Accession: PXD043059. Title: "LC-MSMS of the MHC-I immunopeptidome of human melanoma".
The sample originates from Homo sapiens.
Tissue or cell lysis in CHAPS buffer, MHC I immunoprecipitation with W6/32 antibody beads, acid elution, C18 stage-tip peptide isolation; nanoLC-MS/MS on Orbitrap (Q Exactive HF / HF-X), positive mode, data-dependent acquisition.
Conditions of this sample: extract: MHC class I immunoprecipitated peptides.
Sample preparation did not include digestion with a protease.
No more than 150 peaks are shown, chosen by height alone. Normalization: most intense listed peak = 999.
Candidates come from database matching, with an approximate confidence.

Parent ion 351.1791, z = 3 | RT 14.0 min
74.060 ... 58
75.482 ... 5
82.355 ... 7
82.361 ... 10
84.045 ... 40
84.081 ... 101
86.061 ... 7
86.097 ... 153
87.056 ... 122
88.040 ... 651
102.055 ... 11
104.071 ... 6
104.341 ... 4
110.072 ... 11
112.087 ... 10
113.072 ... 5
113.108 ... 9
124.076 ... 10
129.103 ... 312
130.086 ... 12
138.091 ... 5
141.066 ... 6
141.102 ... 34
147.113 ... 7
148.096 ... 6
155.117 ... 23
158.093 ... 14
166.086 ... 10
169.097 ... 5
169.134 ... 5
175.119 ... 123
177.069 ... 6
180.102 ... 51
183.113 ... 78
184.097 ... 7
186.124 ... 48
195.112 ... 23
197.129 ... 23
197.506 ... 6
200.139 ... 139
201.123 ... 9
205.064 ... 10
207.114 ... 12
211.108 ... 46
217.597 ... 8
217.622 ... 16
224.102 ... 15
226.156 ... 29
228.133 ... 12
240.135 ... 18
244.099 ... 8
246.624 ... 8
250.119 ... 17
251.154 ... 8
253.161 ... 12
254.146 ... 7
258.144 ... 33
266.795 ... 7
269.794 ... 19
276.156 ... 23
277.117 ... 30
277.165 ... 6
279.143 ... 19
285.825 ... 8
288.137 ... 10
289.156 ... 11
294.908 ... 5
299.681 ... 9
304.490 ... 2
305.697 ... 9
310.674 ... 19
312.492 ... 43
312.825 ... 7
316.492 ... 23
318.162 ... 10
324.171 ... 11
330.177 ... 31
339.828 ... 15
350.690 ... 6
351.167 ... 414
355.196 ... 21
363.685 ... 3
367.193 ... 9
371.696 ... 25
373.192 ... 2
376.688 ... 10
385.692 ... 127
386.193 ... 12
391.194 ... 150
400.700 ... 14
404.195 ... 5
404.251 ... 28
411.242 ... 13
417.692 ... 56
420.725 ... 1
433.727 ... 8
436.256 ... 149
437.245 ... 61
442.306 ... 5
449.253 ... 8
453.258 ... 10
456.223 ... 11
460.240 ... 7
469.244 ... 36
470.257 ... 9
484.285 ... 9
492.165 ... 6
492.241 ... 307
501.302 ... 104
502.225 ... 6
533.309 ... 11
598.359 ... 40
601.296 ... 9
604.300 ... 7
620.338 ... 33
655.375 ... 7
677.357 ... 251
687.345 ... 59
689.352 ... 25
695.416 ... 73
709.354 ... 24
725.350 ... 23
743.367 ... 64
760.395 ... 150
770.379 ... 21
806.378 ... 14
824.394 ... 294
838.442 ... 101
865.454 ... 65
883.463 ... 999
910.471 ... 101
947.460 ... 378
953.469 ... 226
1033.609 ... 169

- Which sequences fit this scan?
  * NLM[Oxidation]GKTSER, probability 0.99

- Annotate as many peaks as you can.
  74.06 imm T, 84.05 imm E-H2O, 84.08 imm K-NH3, 86.10 imm L/I, 87.06 a1, 102.06 imm E, 112.09 imm R-NH3, 158.09 y1-NH3, 175.12 y1, 200.14 a2, 211.11 b2-NH3, 228.13 b2, 246.62 y4++, 310.67 y5++, 330.18 y6-H2O++, 391.19 y3, 437.25 y8-CH4SO++, 460.24 y8-H2O++, 469.24 y8++, 492.24 y4, 620.34 y5, 677.36 y6, 760.40 y7-CH4SO, 806.38 y7-H2O, 824.39 y7

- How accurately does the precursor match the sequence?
  Calc. m/z 351.1782, error +2.5 ppm.